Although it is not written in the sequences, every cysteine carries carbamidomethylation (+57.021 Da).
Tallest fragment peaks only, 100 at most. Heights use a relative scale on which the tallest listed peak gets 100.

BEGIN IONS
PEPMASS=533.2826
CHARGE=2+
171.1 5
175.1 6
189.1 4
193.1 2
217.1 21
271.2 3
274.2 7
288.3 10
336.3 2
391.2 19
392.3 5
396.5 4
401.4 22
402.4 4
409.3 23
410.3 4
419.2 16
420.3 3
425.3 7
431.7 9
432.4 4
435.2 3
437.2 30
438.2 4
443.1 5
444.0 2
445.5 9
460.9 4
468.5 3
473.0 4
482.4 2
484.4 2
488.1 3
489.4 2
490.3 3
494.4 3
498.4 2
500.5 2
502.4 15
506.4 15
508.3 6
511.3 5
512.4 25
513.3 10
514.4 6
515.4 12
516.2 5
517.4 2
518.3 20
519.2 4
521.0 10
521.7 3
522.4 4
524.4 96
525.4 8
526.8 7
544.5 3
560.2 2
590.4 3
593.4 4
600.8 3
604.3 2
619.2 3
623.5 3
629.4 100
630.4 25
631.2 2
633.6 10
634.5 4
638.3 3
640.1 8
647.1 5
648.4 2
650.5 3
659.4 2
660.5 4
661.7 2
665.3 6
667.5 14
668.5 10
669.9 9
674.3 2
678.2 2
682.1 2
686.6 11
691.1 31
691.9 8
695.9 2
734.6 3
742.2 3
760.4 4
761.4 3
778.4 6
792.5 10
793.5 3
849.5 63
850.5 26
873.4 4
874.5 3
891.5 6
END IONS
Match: TDGYVELLR, very strong
Mods: none | Elemental formula: C47H76N12O16 | Calculated mass: 1064.5502 Da | Mass error: +0.4 ppm | Explained intensity: 59% | Cleavages seen: 6 of 8 | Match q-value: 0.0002 | Measured neutral mass: 1064.551 Da | Residues whose order the peaks leave open: T1-D2, V5-E6
Ion assignments: {"175.1": "y1", "189.1": "a2", "217.1": "b2", "271.2": "y2-NH3", "274.2": "b3", "288.3": "y2", "401.4": "y3", "402.4": "y3 M+1", "409.3": "a4", "419.2": "b4-H2O", "420.3": "b4-H2O M+1", "437.2": "b4", "438.2": "b4 M+1", "512.4": "y4-H2O", "518.3": "b5-H2O", "519.2": "b5-H2O M+1", "524.4": "parent-H2O++", "629.4": "y5", "630.4": "y5 M+1", "665.3": "b6", "760.4": "b7-H2O", "778.4": "b7", "792.5": "y6", "793.5": "y6 M+1", "849.5": "y7", "850.5": "y7 M+1", "873.4": "b8-H2O", "874.5": "b8-H2O M+1", "891.5": "b8"}

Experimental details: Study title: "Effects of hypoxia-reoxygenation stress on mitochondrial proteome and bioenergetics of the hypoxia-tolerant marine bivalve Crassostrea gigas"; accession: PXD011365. organism=Magallana gigas. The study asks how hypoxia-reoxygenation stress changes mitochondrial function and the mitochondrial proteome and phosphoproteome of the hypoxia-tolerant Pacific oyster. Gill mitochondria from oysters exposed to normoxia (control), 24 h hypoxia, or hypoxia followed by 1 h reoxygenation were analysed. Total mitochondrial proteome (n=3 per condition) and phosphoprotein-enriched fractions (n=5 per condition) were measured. The sample: material: gill mitochondria; extract: phosphoprotein-enriched mitochondrial proteins. Proteolysis: trypsin. Fragment tolerance: 0.5 m/z.